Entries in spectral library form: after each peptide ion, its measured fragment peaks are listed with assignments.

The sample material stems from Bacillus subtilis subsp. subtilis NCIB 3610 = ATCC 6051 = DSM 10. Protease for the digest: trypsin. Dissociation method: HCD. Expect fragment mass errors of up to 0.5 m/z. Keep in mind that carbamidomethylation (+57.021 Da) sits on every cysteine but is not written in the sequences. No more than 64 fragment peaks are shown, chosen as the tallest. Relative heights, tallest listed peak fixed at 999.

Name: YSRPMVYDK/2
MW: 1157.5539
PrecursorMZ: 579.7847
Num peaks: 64
201.07 84
209.18 74
223.17 176
226.20 137
227.10 100
229.10 140
231.04 87
232.37 98
244.04 212 y2-H2O+
245.14 218
246.05 81
251.14 216 b2+
262.09 823 y2+
263.19 134
279.09 143
280.06 88
287.11 82
288.24 109
302.98 86
304.19 135
328.15 96 y5++
338.08 85
345.13 100
354.04 91
367.78 111 b6++ or y6-H2O++
374.37 72
390.23 73 b3-NH3+
407.13 423 b3+
420.28 79
425.17 413 y3+
435.25 79
443.33 79
449.49 117
451.06 83
477.78 78
491.10 77
520.31 90
523.36 115
543.21 96
545.42 83
549.36 133
552.20 398
562.11 375
563.18 165
570.92 463 parent-H2O++
607.27 77 a5+
635.17 430 b5+
636.30 132 b5+ 13C
706.29 618
707.36 207
734.30 866 b6+
735.26 259
752.26 164 y6+
849.21 93
869.41 420
870.28 199
897.27 520 b7+
898.36 279 b7+ 13C
940.37 82
966.34 82
995.39 94 y8+
1012.35 999 b8+
1013.49 489 b8+ 13C
1030.36 162
Assignment confidence: 0.99

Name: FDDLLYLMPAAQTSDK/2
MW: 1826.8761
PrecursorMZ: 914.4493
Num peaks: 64
201.08 86
215.16 75
216.14 288
227.14 88
229.17 146
240.13 85
246.19 88
263.12 94 b2+
277.18 129
315.18 169
317.18 169
342.12 152
344.08 261
345.18 112
368.22 131
378.13 721 b3+
379.13 220 b3+ 13C
381.15 81
390.17 101
398.18 194
412.17 91
416.17 169
430.23 131
446.16 120
450.12 154 y4+
451.12 93
457.13 157
458.17 82
463.16 214 a4+
464.12 75
491.14 262 b4+
492.20 129
511.14 211
529.20 138
541.10 76
543.23 116
559.19 94
560.20 86
561.13 75
576.18 141 a5+
577.26 88
578.13 102 y5+
586.58 74
604.23 133 b5+
605.24 74
614.23 137
642.26 87
649.19 125 y6+
654.07 90
671.22 108
767.25 95 b6+
768.25 80
817.33 999 y8+
818.37 602 y8+ 13C
856.36 177
927.49 151
948.31 333 y9+
949.40 414
950.54 76
1041.53 365
1061.43 242 y10+
1062.74 366
1171.66 78
1188.70 912
Assignment confidence: 0.99

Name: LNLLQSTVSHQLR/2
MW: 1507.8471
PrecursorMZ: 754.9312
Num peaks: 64
200.32 36
201.10 31
211.17 103 b2-NH3+
227.23 60
228.19 999 b2+
229.16 88
242.11 59
270.08 30 y2-H2O+
288.20 61 y2+
296.13 101
298.02 31
299.12 30
313.07 30 a3+
323.27 42 b3-H2O+
324.14 59 b3-NH3+
339.31 41
341.21 617 b3+
342.15 78
355.17 39
365.10 36
397.15 33
398.19 34 y3-H2O+
399.20 32
407.19 51
409.16 83
410.33 40
416.20 77 y3+
426.07 34
454.12 76 b4+
464.13 49
469.19 57
519.17 71
519.91 60
528.30 43 y9++
537.19 40
553.23 121 y4+
567.32 41
582.23 36 b5+
584.83 126 y10++
623.13 32
640.21 257 y5+
641.26 123 y5+ 13C
642.19 55
661.10 30
681.29 39
698.45 53 y12++
704.52 38
737.60 65
739.24 157 y6+
840.45 200 y7+
841.40 51
881.11 35
909.44 36 y8-H2O+
927.39 583 y8+
928.54 137 y8+ 13C
1021.48 36
1037.43 53 y9-H2O+
1038.43 143 y9-NH3+
1039.30 36 y9-NH3+ 13C
1055.47 543 y9+
1056.43 248 y9+ 13C
1168.61 239 y10+
1169.61 76 y10+ 13C
1178.53 31
Assignment confidence: 0.99

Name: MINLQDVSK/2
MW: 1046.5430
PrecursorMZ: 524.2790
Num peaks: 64
216.11 20
217.17 999 a2+
218.19 71
228.19 100
229.20 19
231.14 18
234.16 87 y2+
244.14 45
245.15 144 b2+
246.18 237
258.16 24
276.23 20
279.12 76
294.17 65
302.32 19
315.16 18
333.20 72 y3+
341.18 21 b3-H2O+
343.34 66
356.21 36
357.16 51
358.39 18
359.22 88 b3+
360.18 21 b3+ 13C
361.22 32
367.08 28
378.08 20
385.12 23
428.13 18
430.16 25 y4-H2O+
439.05 20
448.24 95 y4+
454.19 32 b4-H2O+
456.17 17
458.65 21
471.19 108
472.23 17
488.62 25
496.20 21
506.31 37
515.89 24
542.27 28
553.29 29
558.20 27 y5-H2O+
559.16 43 y5-NH3+
560.20 17 y5-NH3+ 13C
570.27 46
576.17 109 y5+
577.22 27 y5+ 13C
587.16 19
689.27 138 y6+
690.30 33 y6+ 13C
699.28 19
742.35 20
786.31 76
787.30 25
790.31 26
803.33 548 y7+
804.33 180 y7+ 13C
805.33 17
814.24 26
916.39 85 y8+
917.41 30 y8+ 13C
927.31 18
Assignment confidence: 0.99